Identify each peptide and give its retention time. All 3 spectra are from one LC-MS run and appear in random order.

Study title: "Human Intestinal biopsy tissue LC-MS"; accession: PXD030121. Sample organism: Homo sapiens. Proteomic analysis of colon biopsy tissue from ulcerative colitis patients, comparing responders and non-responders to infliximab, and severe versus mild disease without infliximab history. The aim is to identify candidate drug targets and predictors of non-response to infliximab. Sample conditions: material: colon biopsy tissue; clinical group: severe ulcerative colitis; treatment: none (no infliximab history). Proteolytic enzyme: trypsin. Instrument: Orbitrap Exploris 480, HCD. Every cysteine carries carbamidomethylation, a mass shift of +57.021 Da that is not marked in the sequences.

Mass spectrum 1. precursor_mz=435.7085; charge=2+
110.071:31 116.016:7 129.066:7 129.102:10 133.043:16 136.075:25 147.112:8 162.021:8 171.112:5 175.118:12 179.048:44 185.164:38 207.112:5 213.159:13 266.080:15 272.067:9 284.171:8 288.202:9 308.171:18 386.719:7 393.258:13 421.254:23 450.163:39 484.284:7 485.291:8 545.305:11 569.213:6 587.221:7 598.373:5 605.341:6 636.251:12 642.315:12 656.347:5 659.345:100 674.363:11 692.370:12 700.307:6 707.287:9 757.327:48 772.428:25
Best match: LGVHPTSC (confidence 0.95)
Fragment ions:
110.071 → immonium H
133.043 → immonium C(cam)
171.112 → b2
179.048 → y1
266.080 → y2
605.341 → b6
674.363 → b7-H2O
692.370 → b7
700.307 → y6
757.327 → y7
Eluted at 13.9 min

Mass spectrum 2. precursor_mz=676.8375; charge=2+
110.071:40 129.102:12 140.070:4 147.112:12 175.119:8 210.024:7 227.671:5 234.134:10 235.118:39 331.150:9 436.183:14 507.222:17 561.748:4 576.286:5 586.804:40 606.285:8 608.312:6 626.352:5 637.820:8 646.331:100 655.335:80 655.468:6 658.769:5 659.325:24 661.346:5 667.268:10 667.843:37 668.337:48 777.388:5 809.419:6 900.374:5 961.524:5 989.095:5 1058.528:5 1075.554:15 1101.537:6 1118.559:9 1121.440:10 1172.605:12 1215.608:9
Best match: HPNNLK[+43.0058]VACEK (confidence 0.90)
Fragment ions:
110.071 → immonium H
129.102 → y1-H2O
147.112 → y1
235.118 → b2
331.150 → b3-H2O
436.183 → y3
507.222 → y4
576.286 → b5
606.285 → y5
608.312 → y10++
777.388 → y6
1101.537 → y9-NH3
1118.559 → y9
1215.608 → y10
Eluted at 9.6 min

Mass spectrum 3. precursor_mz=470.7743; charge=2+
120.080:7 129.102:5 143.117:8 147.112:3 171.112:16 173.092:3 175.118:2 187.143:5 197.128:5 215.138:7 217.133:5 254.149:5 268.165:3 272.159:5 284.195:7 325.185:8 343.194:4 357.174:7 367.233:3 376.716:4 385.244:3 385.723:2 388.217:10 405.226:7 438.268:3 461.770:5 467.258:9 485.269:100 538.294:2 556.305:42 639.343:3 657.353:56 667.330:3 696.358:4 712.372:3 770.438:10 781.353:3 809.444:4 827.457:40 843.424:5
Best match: LGLTAPPGSK (confidence 0.99)
Fragment ions:
129.102 → y1-H2O
143.117 → a2
147.112 → y1
171.112 → b2
173.092 → int. TA
187.143 → int. LT-CO
197.128 → int. LT-H2O
215.138 → int. LT
254.149 → int. GLT-H2O
272.159 → int. GLT
284.195 → b3
343.194 → int. GLTA
367.233 → b4-H2O
376.716 → y8-H2O++
385.244 → b4
385.723 → y8++
388.217 → y4
405.226 → y9-H2O++
438.268 → b5-H2O
461.770 → p-H2O++
467.258 → y5-H2O
485.269 → y5
538.294 → y6-H2O
556.305 → y6
639.343 → y7-H2O
657.353 → y7
770.438 → y8
809.444 → y9-H2O
827.457 → y9
Eluted at 23.4 min